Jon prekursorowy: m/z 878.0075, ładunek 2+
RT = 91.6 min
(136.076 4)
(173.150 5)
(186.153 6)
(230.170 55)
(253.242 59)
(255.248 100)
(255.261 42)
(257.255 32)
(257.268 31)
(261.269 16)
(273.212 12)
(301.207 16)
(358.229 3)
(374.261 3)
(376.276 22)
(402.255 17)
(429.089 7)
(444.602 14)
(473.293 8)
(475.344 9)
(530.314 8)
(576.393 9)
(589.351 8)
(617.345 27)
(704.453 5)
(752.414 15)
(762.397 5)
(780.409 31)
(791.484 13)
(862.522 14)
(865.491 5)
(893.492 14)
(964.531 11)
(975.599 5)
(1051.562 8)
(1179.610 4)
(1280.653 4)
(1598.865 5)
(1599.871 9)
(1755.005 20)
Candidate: [TMT6plex]-ATAGSYIASQTVK[TMT6plex]
Chance of being right: 99%
Modifications: a TMT 6/10/11-plex tag on the N-terminus and a TMT 6/10/11-plex tag on K13
Elemental formula: C72[13C]8H133N17[15N]2O24
Theoretical neutral mass: 1753.9980 Da
Error: +1.4 ppm
Explained intensity: 50%
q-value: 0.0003
Protein: Proteasome subunit beta type-5 (A0A3Q2DTE9)
Location: 36-48
Observed mass: 1754.000 Da
Matched peaks: 136.076 [Y immonium], 230.170 [cleaved tag], 273.212 [a1], 301.207 [b1], 374.261 [a2], 376.276 [y1], 402.255 [b2], 473.293 [b3], 475.344 [y2], 530.314 [b4], 576.393 [y3], 589.351 [a5], 617.345 [b5], 704.453 [y4], 752.414 [a6], 762.397 [b6-H2O], 780.409 [b6], 791.484 [y5], 862.522 [y6], 893.492 [b7], 964.531 [b8], 975.599 [y7], 1051.562 [b9], 1179.610 [b10], 1755.005 [p]

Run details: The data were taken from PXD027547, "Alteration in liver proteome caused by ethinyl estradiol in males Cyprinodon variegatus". In terms of species, the sample is from Cyprinodon variegatus. Sample details: run type: fraction series; material: liver; sex: male; TMT mix: 5 ethinyl estradiol 100 ng/L pools and 5 solvent control (DMSO) pools; time: 7 days exposure. The sample was digested using trypsin. Run on LTQ Orbitrap Elite.